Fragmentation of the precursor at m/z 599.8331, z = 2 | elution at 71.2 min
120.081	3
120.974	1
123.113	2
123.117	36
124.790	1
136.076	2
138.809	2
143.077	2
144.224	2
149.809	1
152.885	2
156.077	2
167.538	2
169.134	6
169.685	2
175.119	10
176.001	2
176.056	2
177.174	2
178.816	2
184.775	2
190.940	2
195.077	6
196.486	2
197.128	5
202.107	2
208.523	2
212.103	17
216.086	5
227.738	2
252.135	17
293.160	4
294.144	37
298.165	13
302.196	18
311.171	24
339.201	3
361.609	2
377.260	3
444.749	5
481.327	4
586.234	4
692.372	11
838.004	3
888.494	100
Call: NPVPVAALFDR
How sure: very likely, 90%
Elemental formula: C55H87N15O15; Calculated mass: 1197.6506 Da; Mass error: +0.9 ppm; Cleavages seen: 4 of 10
Annotation:
y1: 175.119
y6: 692.372
y8: 888.494
y8^2: 444.749
b2: 212.103
b3: 311.171
b2-NH3: 195.077
b3-H2O: 293.160
b3-NH3: 294.144
int PV-CO: 169.134
int PV: 197.128
int PVAA: 339.201
F immonium: 120.081

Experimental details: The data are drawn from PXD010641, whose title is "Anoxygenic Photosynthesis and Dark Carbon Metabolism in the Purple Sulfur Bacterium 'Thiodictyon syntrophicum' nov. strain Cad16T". The sample originates from Candidatus Thiodictyon syntrophicum str. Cad16. Sample conditions: strain: Cad16T; genome: GCA_002813775.1; material: cells from in situ dialysis bag culture; medium: autotrophic Pfennig's medium II; setting: Lake Cadagno chemocline, in situ. Peptides were produced with trypsin as the protease. Run on Q Exactive, fragmented with HCD.